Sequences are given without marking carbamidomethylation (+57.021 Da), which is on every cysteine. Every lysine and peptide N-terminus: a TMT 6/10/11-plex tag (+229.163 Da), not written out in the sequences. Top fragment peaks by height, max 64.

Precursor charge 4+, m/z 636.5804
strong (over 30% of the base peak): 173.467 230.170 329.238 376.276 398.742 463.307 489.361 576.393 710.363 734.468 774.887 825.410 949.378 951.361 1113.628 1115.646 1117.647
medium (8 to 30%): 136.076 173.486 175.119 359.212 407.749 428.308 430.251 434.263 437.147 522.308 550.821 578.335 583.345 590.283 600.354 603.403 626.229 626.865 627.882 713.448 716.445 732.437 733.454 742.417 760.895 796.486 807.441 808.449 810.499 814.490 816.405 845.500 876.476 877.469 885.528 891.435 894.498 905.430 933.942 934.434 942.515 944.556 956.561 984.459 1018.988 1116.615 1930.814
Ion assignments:
376.276	y(1)
489.361	y(2)
576.393	y(3)
734.468	y(5)
894.498	y(6)
359.212	b(1)
430.251	b(2)
590.283	b(3)
949.378	b(6)
710.363	b(8) 2+
774.887	b(9) 2+
825.410	b(10) 2+
905.430	b(11) 2+
933.942	b(12) 2+
984.459	b(13) 2+
716.445	y(5)-H2O
876.476	y(6)-H2O
877.469	y(6)-NH3
816.405	b(10)-H2O 2+
230.170	tag ion
Interpretation: EACEDDLKETCGTSLK
Posterior probability: 0.99
Modifications: only the fixed ones | Calculated mass: 2542.2863 Da | Error: +2.4 ppm | Backbone bonds with an ion: 12 of 15 | Protein's organism: Chlamydomonas reinhardtii | Observed mass: 2542.292 Da | Order not shown by the fragments: E4-D6, L7-K8

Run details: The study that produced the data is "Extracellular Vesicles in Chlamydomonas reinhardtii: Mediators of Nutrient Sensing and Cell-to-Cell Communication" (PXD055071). Source organism: Chlamydomonas reinhardtii. The study examines extracellular vesicles released by the green microalga Chlamydomonas reinhardtii at different growth stages and under nitrogen depletion. EV proteomes were compared across logarithmic growth, nitrogen depletion and plateau (stationary) stage cultures, each in triplicate. Cells grown in TAP or nitrogen-free TAP under continuous light at 25 °C; extracellular vesicles isolated from culture medium and proteins analysed by LC-MS/MS on an Orbitrap Fusion. Recorded for this sample: material: extracellular vesicles from culture medium. Proteins were proteolysed with trypsin. Instrument: Orbitrap Fusion; fragmentation: HCD.